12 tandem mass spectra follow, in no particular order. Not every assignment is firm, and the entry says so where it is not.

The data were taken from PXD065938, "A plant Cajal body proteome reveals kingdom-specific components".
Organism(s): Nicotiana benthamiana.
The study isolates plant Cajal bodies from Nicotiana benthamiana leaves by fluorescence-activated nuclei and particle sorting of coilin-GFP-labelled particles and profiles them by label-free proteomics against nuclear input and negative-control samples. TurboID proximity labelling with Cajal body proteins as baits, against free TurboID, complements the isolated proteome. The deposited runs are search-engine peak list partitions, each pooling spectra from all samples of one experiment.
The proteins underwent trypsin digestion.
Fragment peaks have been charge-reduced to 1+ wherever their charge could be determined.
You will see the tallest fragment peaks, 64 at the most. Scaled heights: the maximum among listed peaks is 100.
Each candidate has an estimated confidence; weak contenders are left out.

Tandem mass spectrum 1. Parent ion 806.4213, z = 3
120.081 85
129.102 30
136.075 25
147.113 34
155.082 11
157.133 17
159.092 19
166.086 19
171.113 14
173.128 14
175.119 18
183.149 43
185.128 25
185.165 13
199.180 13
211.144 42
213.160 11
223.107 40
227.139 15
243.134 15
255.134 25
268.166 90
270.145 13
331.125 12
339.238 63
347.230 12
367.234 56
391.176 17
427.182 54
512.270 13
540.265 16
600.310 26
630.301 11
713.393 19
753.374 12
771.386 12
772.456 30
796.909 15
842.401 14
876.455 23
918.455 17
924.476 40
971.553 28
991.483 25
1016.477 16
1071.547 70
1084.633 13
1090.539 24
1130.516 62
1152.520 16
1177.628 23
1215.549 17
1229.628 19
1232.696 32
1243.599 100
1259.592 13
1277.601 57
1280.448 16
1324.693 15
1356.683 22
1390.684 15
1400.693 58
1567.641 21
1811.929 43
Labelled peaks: no ion series assigned
Call: no confident match

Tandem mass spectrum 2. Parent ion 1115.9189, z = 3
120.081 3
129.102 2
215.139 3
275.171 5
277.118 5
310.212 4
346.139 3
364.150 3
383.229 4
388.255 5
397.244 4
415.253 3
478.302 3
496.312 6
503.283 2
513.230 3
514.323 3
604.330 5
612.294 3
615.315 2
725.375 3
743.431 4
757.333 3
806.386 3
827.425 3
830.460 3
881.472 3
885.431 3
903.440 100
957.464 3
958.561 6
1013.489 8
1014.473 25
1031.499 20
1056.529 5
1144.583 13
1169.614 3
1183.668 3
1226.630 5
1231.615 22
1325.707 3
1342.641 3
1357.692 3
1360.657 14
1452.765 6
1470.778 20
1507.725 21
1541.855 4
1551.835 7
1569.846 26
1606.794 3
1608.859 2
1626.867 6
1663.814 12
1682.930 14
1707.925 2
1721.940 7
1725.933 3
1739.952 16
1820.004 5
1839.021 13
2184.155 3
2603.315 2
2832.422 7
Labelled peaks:
y3: 275.17
y4: 388.26
y5: 503.28
y6: 604.33
y8: 806.39
y9: 903.44
y10: 1031.50
y11: 1144.58
y12: 1231.62
y13: 1360.66
y14: 1507.73
y15: 1606.79
y16: 1663.81
y25: 2603.32
y27: 2832.42
b2: 215.14
b4: 415.25
b5: 514.32
b7: 743.43
b8: 830.46
b9: 958.56
b11: 1183.67
b14: 1470.78
b15: 1569.85
b16: 1682.93
b17: 1739.95
b18: 1839.02
y1-H2O: 129.10
y9-H2O: 885.43
y10-H2O: 1013.49
y10-NH3: 1014.47
y13-H2O: 1342.64
b3-H2O: 310.21
b4-H2O: 397.24
b5-H2O: 496.31
b14-H2O: 1452.77
b15-H2O: 1551.84
b17-H2O: 1721.94
b21-H2O: 2184.16
a15: 1541.86
int FE: 277.12
int FES-H2O: 346.14
int FES: 364.15
int PQTGE: 513.23
int PQTGEV: 612.29
imm. F: 120.08
Call: ITLSVTQSKPQTGEVIGVFESIQPSDTDLGAK
Posterior probability: 99%
Modified residues: none
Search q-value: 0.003

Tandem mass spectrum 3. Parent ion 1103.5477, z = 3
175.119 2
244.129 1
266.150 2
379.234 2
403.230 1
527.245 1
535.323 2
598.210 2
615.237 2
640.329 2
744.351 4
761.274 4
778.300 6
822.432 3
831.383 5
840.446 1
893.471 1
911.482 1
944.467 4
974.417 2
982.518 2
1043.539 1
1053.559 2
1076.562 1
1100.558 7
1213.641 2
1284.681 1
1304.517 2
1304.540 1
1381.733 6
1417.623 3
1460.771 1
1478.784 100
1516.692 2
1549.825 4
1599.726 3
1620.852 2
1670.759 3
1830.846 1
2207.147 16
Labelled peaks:
y1: 175.12
y3: 403.23
y6: 744.35
y7: 831.38
y8: 944.47
y9: 1043.54
y10: 1100.56
y11: 1213.64
y12: 1284.68
y13: 1381.73
y14: 1478.78
y15: 1549.83
y16: 1620.85
b7: 615.24
b8: 778.30
b10: 974.42
b13: 1304.54
b14: 1417.62
b15: 1516.69
b19: 1830.85
y14-H2O: 1460.77
b7-NH3: 598.21
b8-NH3: 761.27
b16-H2O: 1599.73
b17-H2O: 1670.76
int TAA: 244.13
int APP: 266.15
int PPAL: 379.23
int PVSNE: 527.25
int PPALGV: 535.32
int PVSNEL: 640.33
Call: ADENGGAYPVSNELVTAAAPPALGVLSPEDIDR
Posterior probability: 99%
Modified residues: none
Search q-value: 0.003

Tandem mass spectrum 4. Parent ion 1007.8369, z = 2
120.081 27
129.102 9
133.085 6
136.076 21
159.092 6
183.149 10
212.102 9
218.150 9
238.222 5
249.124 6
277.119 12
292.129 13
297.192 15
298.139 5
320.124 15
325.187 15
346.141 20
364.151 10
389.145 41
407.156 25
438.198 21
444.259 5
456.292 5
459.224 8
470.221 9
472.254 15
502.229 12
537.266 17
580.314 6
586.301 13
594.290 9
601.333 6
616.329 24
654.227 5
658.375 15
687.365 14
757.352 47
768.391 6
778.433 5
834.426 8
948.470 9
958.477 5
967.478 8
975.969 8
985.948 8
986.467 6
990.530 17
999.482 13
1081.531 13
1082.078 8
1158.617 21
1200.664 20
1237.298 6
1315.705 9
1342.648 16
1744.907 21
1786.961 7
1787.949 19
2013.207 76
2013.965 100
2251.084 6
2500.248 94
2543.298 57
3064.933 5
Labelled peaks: no ion series assigned
Call: unknown

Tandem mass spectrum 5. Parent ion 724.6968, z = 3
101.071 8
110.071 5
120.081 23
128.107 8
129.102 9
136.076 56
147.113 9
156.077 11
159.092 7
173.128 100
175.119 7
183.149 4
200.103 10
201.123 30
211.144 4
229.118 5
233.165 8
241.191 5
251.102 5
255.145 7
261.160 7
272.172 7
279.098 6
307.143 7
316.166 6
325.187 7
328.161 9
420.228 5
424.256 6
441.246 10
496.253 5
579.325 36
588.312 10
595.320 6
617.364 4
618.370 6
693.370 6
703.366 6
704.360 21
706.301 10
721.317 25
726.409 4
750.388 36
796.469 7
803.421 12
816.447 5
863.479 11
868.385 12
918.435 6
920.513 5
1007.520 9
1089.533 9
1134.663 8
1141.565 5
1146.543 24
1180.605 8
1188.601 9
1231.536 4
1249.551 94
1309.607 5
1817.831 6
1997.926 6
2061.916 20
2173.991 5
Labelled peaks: no ion series assigned
Call: unidentified

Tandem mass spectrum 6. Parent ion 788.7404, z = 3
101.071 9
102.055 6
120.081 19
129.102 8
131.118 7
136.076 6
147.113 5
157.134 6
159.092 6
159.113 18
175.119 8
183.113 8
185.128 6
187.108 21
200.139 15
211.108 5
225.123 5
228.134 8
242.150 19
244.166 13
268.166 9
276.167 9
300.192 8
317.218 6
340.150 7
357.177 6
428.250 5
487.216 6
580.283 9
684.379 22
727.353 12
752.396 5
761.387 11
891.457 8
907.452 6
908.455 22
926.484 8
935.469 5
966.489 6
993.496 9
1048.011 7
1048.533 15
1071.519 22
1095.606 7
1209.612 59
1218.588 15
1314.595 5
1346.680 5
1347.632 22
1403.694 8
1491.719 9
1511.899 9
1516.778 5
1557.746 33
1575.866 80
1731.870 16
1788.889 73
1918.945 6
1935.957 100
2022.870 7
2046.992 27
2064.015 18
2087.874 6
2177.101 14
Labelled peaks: no ion series assigned
Call: no peptide assigned

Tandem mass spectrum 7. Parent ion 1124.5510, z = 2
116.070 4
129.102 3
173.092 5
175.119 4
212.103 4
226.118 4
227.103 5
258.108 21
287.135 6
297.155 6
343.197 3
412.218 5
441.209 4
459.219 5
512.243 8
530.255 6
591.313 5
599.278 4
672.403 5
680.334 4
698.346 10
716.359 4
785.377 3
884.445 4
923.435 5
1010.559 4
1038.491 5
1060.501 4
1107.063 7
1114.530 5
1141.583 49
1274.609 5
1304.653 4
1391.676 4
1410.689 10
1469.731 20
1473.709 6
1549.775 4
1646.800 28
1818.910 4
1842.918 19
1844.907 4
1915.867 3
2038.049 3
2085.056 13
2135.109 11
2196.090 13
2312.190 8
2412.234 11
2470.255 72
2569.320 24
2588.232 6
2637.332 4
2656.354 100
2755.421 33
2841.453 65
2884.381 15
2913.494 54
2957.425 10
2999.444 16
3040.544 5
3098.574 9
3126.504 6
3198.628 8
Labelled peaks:
y1: 175.12
y7: 716.36
y18: 1842.92
y20: 2085.06
y6-H2O: 599.28
y7-H2O: 698.35
y8-H2O: 785.38
y14-NH3: 1410.69
Call: YNKSEAQQPNVVSSVANAEGR
Posterior probability: 25%
Competing matches: VAEM[Oxidation]RILRWMC[Carbamidomethyl]GHTSLDR picked at isotope +1 [15%]

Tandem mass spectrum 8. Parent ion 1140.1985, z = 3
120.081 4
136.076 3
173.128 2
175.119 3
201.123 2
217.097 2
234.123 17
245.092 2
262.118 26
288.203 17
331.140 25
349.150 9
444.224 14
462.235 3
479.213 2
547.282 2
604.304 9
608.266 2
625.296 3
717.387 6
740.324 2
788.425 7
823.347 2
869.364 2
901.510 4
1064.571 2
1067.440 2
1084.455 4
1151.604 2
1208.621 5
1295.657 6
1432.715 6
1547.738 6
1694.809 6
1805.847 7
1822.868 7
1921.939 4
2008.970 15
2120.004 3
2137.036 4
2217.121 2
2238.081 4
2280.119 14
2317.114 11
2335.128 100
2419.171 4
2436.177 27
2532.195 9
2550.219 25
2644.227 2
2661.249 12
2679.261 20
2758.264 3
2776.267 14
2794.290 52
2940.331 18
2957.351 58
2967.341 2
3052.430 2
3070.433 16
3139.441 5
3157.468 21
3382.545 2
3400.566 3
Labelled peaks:
y1: 175.12
y2: 288.20
y5: 547.28
y6: 604.30
y7: 717.39
y8: 788.43
y9: 901.51
y10: 1064.57
y11: 1151.60
y12: 1208.62
y13: 1295.66
y14: 1432.72
y15: 1547.74
y16: 1694.81
y17: 1822.87
y18: 1921.94
y19: 2008.97
y20: 2137.04
y21: 2238.08
y22: 2335.13
y23: 2436.18
y24: 2550.22
y25: 2679.26
y26: 2794.29
y27: 2957.35
y28: 3070.43
y29: 3157.47
b2: 262.12
b3: 349.15
b4: 462.24
b5: 625.30
b6: 740.32
b7: 869.36
b9: 1084.46
y17-NH3: 1805.85
y20-NH3: 2120.00
y22-H2O: 2317.11
y24-H2O: 2532.20
y25-H2O: 2661.25
y26-H2O: 2776.27
y27-NH3: 2940.33
y28-H2O: 3052.43
y29-H2O: 3139.44
b2-NH3: 245.09
b3-H2O: 331.14
b4-H2O: 444.22
b5-NH3: 608.27
b9-NH3: 1067.44
a2: 234.12
int SL-CO: 173.13
int SL: 201.12
int SLYD: 479.21
imm. F: 120.08
imm. Y: 136.08
Call: NFSLYDENTPTQSVQFDHSGSYLALGGSDIR
Posterior probability: 99%
Modified residues: none
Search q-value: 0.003

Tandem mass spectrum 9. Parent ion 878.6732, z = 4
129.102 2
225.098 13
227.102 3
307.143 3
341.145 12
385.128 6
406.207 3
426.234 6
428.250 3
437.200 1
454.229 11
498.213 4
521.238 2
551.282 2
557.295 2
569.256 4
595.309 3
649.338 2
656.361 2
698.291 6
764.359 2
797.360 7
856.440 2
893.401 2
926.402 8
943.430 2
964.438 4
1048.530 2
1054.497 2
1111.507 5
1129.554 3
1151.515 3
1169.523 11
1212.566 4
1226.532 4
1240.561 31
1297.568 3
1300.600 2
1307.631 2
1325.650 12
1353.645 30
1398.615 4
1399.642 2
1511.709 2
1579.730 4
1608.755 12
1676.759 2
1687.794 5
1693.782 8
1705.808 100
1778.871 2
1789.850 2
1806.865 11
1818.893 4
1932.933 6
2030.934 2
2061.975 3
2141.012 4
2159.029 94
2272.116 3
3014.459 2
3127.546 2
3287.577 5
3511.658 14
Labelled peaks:
y2: 307.14
y3: 406.21
y4: 521.24
y5: 649.34
y6: 764.36
y7: 893.40
y8: 964.44
y9: 1111.51
y10: 1226.53
y11: 1297.57
y12: 1398.62
y13: 1511.71
y14: 1608.76
y15: 1705.81
y16: 1818.89
y17: 1932.93
y18: 2061.98
y19: 2159.03
y20: 2272.12
y27: 3014.46
y28: 3127.55
y29: 3287.58
b2: 225.10
b3: 385.13
b4: 498.21
b6: 698.29
b7: 797.36
b8: 926.40
b9: 1054.50
b10: 1169.52
b11: 1240.56
b12: 1353.65
b14: 1579.73
b15: 1693.78
b16: 1806.87
y1-H2O: 129.10
y15-H2O: 1687.79
y19-H2O: 2141.01
b10-H2O: 1151.52
b15-NH3: 1676.76
b16-NH3: 1789.85
b19-H2O^2: 1048.53
a11: 1212.57
a12: 1325.65
a16: 1778.87
prec: 3511.66
int PE: 227.10
int PEN: 341.15
int KDAI: 428.25
int IPEN: 454.23
int PENLP: 551.28
int PPLTAD: 595.31
Call: SHC[Carbamidomethyl]IAEVEKDAIPENLPPLTADFAEDKDVC[Carbamidomethyl]K
Posterior probability: 99%
Modified residues: carbamidomethylation on C3 and carbamidomethylation on C30
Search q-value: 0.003

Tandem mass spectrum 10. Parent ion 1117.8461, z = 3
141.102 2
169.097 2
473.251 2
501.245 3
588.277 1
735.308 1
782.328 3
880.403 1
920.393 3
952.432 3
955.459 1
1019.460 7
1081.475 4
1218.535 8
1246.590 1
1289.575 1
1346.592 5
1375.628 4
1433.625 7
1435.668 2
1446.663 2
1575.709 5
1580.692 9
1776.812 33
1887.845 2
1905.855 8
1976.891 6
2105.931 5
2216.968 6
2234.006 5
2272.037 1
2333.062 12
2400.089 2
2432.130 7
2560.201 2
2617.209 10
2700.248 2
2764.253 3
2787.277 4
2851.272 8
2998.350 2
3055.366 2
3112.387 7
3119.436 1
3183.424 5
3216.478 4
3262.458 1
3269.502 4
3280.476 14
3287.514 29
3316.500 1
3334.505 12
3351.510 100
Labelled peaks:
y6: 782.33
y8: 952.43
y9: 1081.48
y10: 1218.54
y11: 1289.58
y12: 1346.59
y13: 1433.63
y14: 1580.69
y16: 1776.81
y17: 1905.86
y18: 1976.89
y19: 2105.93
y20: 2234.01
y21: 2333.06
y22: 2432.13
y23: 2560.20
y24: 2617.21
y25: 2764.25
y26: 2851.27
y27: 2998.35
y28: 3055.37
y29: 3112.39
y30: 3183.42
y31: 3280.48
b2: 169.10
b6: 501.25
b7: 588.28
b8: 735.31
b10: 920.39
b11: 1019.46
b13: 1246.59
b14: 1375.63
b15: 1446.66
b16: 1575.71
b24: 2400.09
y16-NH3^2: 880.40
y17-H2O: 1887.85
y20-NH3: 2216.97
y25-CH4SO: 2700.25
y26-CH4SO: 2787.28
y30-CH4SO: 3119.44
y31-CH4SO: 3216.48
y31-H2O: 3262.46
b11-CH4SO: 955.46
a2: 141.10
a6: 473.25
prec: 3351.51
Call: APAGGFSM[Oxidation]GQVVQEAEPVFSGAHEGLC[Carbamidomethyl]LC[Carbamidomethyl]SSR
Posterior probability: 99%
Modified residues: oxidation on M8, carbamidomethylation on C27 and carbamidomethylation on C29
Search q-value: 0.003

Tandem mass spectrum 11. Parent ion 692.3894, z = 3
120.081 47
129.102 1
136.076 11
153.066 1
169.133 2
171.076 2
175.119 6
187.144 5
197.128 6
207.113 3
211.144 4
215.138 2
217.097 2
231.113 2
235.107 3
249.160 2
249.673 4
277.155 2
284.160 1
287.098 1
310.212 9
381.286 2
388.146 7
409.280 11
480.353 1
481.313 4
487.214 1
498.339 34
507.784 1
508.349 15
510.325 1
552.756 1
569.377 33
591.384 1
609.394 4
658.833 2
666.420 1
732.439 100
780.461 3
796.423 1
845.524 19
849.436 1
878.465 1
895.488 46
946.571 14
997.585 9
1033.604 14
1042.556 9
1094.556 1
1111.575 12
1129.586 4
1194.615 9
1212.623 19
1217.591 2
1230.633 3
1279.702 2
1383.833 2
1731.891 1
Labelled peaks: no ion series assigned
Call: unidentified

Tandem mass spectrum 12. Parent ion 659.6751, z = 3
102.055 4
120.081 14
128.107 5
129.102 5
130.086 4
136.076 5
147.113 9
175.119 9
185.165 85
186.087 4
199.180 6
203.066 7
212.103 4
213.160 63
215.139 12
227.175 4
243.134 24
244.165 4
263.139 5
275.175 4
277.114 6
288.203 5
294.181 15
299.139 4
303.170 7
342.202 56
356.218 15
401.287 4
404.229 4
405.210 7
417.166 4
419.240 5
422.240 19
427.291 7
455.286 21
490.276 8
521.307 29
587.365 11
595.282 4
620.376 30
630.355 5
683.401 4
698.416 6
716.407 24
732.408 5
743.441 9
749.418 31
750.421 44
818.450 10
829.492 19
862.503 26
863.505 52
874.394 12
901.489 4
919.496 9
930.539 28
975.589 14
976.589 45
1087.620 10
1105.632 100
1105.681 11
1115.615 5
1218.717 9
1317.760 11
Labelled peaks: no ion series assigned
Call: no reliable match